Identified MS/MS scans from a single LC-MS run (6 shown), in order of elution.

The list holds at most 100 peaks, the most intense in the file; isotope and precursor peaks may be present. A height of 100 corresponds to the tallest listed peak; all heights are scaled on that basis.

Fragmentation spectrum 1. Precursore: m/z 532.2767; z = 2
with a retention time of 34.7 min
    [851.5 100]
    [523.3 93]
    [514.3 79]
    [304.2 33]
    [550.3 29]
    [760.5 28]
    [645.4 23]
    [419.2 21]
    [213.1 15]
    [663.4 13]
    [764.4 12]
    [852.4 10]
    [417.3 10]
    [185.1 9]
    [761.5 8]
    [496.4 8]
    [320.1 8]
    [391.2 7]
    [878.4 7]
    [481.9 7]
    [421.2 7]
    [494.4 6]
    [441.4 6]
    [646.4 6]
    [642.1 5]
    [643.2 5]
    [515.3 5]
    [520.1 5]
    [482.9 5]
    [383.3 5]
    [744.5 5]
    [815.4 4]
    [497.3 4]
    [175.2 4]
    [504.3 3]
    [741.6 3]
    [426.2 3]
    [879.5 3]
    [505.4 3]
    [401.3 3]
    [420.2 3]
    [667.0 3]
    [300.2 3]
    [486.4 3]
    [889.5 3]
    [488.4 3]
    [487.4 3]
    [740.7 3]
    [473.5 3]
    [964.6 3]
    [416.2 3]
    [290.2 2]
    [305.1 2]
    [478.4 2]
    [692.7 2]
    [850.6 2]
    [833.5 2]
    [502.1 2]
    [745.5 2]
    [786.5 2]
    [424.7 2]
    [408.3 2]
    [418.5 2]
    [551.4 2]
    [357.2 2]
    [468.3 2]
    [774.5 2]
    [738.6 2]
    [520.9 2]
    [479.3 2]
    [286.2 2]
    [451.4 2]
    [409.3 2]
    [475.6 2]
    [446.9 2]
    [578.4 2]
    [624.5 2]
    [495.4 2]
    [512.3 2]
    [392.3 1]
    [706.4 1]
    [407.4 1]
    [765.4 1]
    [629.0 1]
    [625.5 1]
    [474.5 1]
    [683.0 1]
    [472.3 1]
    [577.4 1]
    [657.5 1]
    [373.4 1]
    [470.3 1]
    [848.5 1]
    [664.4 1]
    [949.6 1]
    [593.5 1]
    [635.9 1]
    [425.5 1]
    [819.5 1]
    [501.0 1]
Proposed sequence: VLSTLEMDR
How sure: 99%
Formula: C44H78N12O16S | Bond coverage: 8 of 8
Fragment ions:
175.2: y1
290.2: y2
421.2: y3
550.3: y4
663.4: y5
764.4: y6
851.5: y7
426.2: y7++
964.6: y8
213.1: b2
300.2: b3
401.3: b4
514.3: b5
889.5: b8
645.4: y5-H2O
833.5: y7-H2O
417.3: y7-H2O++
383.3: b4-H2O
496.4: b5-H2O
185.1: a2
486.4: a5
523.3: prec-H2O++
515.3: b5 isotope
551.4: y4 isotope
664.4: y5 isotope
765.4: y6 isotope
852.4: y7 isotope

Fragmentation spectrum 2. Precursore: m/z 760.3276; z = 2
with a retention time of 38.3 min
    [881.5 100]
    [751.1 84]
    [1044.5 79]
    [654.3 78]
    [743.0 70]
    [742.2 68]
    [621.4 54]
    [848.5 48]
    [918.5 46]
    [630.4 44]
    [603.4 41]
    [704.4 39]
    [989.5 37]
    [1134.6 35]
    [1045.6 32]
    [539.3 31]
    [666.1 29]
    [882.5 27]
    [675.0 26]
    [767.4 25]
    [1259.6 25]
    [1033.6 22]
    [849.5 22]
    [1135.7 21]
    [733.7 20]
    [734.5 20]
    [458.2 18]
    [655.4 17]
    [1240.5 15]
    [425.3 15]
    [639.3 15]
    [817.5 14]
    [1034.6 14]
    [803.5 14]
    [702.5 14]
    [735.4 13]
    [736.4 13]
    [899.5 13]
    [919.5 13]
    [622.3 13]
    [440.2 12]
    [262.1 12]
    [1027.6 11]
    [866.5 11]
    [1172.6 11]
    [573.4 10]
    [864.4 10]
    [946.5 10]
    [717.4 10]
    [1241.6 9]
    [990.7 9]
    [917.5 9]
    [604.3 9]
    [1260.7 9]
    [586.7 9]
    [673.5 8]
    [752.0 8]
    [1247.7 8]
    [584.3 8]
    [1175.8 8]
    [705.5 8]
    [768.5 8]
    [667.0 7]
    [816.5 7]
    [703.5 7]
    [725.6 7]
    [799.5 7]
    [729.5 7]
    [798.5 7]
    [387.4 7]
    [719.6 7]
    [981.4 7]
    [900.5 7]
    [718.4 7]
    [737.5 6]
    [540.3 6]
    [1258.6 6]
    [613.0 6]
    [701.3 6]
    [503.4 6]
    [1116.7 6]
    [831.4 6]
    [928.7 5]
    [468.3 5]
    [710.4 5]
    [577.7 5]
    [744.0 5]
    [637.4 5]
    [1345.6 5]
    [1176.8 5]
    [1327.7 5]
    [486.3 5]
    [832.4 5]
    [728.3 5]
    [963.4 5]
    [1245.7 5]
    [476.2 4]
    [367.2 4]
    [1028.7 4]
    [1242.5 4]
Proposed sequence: EMSQYNLDNYSR
How sure: 99%
Formula: C63H94N18O24S | Bond coverage: 10 of 11
Fragment ions:
262.1: y2
425.3: y3
539.3: y4
654.3: y5
767.4: y6
881.5: y7
1044.5: y8
1172.6: y9
1259.6: y10
630.4: y10++
476.2: b4
639.3: b5
866.5: b7
981.4: b8
1258.6: b10
1345.6: b11
637.4: y5-NH3
864.4: y7-NH3
458.2: b4-H2O
848.5: b7-H2O
963.4: b8-H2O
1240.5: b10-H2O
1327.7: b11-H2O
621.4: b5-H2O or y10-H2O++
751.1: prec-H2O++
540.3: y4 isotope
655.4: y5 isotope
768.5: y6 isotope
849.5: b7-H2O isotope
882.5: y7 isotope
1045.6: y8 isotope
1260.7: y10 isotope

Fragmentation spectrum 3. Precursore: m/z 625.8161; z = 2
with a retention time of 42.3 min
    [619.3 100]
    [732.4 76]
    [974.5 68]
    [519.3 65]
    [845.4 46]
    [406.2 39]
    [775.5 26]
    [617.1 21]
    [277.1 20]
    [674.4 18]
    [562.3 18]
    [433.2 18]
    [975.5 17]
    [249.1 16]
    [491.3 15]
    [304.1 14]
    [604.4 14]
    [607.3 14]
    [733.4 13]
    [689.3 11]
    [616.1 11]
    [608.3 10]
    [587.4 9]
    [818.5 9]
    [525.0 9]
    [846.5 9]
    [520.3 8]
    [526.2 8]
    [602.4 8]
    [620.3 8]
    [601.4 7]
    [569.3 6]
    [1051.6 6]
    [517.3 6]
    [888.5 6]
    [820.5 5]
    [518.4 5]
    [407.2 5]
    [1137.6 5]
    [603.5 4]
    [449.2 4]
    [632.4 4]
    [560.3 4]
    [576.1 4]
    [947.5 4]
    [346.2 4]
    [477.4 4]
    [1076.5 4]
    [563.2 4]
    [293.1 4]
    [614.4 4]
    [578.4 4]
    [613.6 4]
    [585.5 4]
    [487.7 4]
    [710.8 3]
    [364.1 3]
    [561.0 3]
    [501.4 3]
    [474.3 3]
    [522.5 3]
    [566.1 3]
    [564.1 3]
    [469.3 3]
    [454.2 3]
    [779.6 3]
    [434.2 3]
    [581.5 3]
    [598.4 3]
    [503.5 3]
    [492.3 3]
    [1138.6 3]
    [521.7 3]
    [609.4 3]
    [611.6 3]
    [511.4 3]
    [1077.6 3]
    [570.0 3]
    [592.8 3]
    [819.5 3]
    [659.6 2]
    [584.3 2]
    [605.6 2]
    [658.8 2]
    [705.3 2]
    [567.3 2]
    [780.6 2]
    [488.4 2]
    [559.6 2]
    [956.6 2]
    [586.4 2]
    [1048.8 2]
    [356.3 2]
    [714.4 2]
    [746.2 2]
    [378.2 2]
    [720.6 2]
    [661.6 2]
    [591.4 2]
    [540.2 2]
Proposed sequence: IYEIIGEEER
How sure: 99%
Formula: C55H87N13O20 | Bond coverage: 9 of 9
Fragment ions:
304.1: y2
433.2: y3
562.3: y4
619.3: y5
732.4: y6
845.4: y7
974.5: y8
1137.6: y9
277.1: b2
406.2: b3
519.3: b4
632.4: b5
689.3: b6
818.5: b7
947.5: b8
1076.5: b9
714.4: y6-H2O
614.4: b5-H2O
249.1: a2
378.2: a3
491.3: a4
604.4: a5
617.1: prec-H2O++
407.2: b3 isotope
434.2: y3 isotope
520.3: b4 isotope
563.2: y4 isotope
620.3: y5 isotope
733.4: y6 isotope
819.5: b7 isotope
846.5: y7 isotope
975.5: y8 isotope
1077.6: b9 isotope
1138.6: y9 isotope

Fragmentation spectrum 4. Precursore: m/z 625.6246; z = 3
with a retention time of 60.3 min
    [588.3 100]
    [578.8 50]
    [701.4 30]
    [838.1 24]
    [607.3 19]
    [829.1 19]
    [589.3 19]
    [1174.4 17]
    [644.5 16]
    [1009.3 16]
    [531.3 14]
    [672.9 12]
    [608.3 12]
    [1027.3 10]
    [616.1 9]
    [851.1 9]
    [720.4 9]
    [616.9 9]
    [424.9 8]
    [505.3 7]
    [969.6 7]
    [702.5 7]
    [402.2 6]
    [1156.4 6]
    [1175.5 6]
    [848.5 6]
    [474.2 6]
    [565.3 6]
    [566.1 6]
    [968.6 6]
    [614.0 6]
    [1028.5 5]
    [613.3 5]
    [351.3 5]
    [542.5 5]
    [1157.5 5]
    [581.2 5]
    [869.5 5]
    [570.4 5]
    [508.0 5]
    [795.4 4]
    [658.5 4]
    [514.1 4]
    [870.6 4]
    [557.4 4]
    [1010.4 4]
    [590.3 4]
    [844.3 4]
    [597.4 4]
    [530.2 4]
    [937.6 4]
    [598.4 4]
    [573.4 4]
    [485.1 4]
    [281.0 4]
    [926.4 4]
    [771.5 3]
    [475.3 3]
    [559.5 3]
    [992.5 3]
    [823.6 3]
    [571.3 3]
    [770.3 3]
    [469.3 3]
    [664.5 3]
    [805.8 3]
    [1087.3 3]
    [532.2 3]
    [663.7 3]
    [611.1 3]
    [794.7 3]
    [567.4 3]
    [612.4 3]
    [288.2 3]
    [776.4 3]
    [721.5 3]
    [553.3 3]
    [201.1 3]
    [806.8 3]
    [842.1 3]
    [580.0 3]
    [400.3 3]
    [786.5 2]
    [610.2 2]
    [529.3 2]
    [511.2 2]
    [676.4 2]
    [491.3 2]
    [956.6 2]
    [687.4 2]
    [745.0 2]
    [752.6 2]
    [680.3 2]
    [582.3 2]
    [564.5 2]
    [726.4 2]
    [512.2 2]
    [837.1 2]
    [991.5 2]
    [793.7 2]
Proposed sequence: TVNSDYDMTFLGENIR
How sure: 99%
Formula: C80H123N21O29S | Bond coverage: 9 of 15
Fragment ions:
288.2: y2
531.3: y4
588.3: y5
701.4: y6
848.5: y7
424.9: y7++
838.1: y14++
201.1: b2
680.3: b6
926.4: b8
1027.3: b9
1174.4: b10
644.5: b11++
672.9: b12++
851.1: b15++
829.1: y14-H2O++
1009.3: b9-H2O
578.8: b10-H2O++
532.2: y4 isotope
589.3: y5 isotope
702.5: y6 isotope
1028.5: b9 isotope
1175.5: b10 isotope

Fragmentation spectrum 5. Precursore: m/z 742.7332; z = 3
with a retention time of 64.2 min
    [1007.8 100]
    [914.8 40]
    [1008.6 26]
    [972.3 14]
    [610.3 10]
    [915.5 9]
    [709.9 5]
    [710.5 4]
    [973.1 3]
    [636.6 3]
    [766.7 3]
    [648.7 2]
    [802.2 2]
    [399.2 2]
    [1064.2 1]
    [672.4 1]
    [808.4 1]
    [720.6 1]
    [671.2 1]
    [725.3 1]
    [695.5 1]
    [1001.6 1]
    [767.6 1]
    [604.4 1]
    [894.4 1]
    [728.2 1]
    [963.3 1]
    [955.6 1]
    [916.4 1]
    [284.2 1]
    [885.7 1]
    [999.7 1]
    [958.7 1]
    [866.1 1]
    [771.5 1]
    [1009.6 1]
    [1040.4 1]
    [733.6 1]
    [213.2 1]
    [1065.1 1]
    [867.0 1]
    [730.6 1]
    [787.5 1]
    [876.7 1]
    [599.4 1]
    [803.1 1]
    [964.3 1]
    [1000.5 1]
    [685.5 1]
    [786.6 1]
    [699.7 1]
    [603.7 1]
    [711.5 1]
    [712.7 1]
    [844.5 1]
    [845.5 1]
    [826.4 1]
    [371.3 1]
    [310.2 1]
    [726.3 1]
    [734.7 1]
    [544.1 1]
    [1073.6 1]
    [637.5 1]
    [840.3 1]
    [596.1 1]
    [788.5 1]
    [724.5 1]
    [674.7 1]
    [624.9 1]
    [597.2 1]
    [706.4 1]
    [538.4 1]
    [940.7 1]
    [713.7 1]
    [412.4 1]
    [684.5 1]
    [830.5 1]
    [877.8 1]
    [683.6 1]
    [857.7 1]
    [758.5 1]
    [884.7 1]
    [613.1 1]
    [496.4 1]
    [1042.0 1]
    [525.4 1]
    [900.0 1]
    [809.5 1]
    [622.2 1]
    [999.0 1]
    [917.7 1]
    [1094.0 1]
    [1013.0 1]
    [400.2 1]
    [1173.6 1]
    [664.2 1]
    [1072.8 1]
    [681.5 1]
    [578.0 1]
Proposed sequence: VIADPQAIFGQETDLIRPSR
How sure: 90%
Formula: C98H160N28O31 | Bond coverage: 6 of 19
Fragment ions:
636.6: y11++
766.7: y13++
802.2: y14++
914.8: y16++
972.3: y17++
648.7: y17+++
1007.8: y18++
610.3: y5-H2O or y16+++

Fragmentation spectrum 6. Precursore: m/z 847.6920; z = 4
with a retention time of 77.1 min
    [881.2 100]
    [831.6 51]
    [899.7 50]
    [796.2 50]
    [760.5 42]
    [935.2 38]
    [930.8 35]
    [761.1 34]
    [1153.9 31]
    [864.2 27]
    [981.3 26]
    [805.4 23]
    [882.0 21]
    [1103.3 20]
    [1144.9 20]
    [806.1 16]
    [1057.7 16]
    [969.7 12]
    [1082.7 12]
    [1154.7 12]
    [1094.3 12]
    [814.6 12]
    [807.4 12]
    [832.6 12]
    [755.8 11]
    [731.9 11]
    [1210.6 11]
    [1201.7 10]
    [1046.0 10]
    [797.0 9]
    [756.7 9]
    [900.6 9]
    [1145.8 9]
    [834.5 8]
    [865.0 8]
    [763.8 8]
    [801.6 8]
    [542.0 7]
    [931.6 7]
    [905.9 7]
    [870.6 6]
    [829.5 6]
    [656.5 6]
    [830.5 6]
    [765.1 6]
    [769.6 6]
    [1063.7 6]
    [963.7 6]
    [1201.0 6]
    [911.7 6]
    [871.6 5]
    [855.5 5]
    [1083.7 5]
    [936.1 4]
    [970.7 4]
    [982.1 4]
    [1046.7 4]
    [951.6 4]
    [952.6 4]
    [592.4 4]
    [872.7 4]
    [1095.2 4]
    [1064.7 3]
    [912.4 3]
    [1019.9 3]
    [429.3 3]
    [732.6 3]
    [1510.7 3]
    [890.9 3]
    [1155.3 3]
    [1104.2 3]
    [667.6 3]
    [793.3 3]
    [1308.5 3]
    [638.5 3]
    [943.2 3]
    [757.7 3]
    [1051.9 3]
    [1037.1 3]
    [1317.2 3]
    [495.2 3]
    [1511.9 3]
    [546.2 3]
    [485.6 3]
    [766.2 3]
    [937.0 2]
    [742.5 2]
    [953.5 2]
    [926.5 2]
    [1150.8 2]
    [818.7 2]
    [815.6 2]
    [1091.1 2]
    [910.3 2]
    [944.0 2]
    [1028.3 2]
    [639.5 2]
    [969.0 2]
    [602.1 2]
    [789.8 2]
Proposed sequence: VTLDNIVDVITDETVVAAGEMITAEKAEALEK
How sure: 99%
Formula: C146H247N35O54S | Bond coverage: 14 of 31
Fragment ions:
731.9: y13++
760.5: y14++
796.2: y15++
831.6: y16++
881.2: y17++
930.8: y18++
981.3: y19++
1046.0: y20++
1103.3: y21++
1153.9: y22++
1210.6: y23++
807.4: y23+++
429.3: b4
656.5: b6
870.6: b8
969.7: b9
1082.7: b10
814.6: b15++
864.2: b16++
899.7: b17++
935.2: b18++
1144.9: y22-H2O++
951.6: b9-H2O
1083.7: b10 isotope

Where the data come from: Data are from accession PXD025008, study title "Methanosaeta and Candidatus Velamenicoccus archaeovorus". Recorded for this sample: run type: fraction series; organism: Methanosaeta and Candidatus Velamenicoccus archaeovorus (enrichment culture); material: cells; medium: methanogenic medium with limonene as carbon source; extract: 10 000 S pellet (10kS cells); fraction: gel slice 01. The protein sample was treated with trypsin for digestion. MS2 spectra: CID, acquired on LTQ Orbitrap Velos. Fragment tolerance: 0.5 m/z.